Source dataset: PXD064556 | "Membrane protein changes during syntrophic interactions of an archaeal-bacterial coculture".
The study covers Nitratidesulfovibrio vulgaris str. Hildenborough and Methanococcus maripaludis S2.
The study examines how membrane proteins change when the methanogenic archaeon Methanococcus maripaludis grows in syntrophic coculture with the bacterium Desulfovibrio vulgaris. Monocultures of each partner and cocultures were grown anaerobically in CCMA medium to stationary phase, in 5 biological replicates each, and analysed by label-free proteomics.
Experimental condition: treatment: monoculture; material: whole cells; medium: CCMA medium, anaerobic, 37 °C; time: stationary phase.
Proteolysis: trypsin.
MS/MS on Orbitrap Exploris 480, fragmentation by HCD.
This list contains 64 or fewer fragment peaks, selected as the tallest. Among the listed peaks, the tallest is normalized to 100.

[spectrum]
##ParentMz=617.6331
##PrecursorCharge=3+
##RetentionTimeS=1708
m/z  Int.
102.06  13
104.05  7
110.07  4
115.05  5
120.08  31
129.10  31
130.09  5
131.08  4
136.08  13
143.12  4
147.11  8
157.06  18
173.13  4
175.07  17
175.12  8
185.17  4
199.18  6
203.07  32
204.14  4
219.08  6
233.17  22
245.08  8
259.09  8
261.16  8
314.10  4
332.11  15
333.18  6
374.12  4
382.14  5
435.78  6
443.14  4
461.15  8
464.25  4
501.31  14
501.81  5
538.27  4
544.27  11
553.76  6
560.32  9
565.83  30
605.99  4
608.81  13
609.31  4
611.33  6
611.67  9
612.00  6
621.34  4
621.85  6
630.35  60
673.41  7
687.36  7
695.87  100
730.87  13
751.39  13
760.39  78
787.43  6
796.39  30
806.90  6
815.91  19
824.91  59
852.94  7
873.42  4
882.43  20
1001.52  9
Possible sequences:
#1 SDEEMEEMAKRLNIR [0.99]
Modified residues: none
Calculated monoisotopic mass: 1849.8662 Da
Mass error: +6.1 ppm
Share of listed intensity explained: 59%
Cleavages seen: 8 of 14
Species: Methanococcus maripaludis
Measured neutral mass: 1849.877 Da
Peak identities:
imm E	102.06
imm M	104.05
a2	175.07
y1	175.12
b2	203.07
internal DE	245.08
internal EE	259.09
b3-H2O	314.10
b3	332.11
internal DEE	374.12
y7^2	435.78
b4-H2O	443.14
b4	461.15
y9^2	565.83
y10-H2O^2	621.34
y10^2	630.35
y11-NH3^2	687.36
y11^2	695.87
y12-H2O^2	751.39
y12^2	760.39
y13-H2O^2	815.91
y13^2	824.91
y14-H2O^2	873.42
y14^2	882.43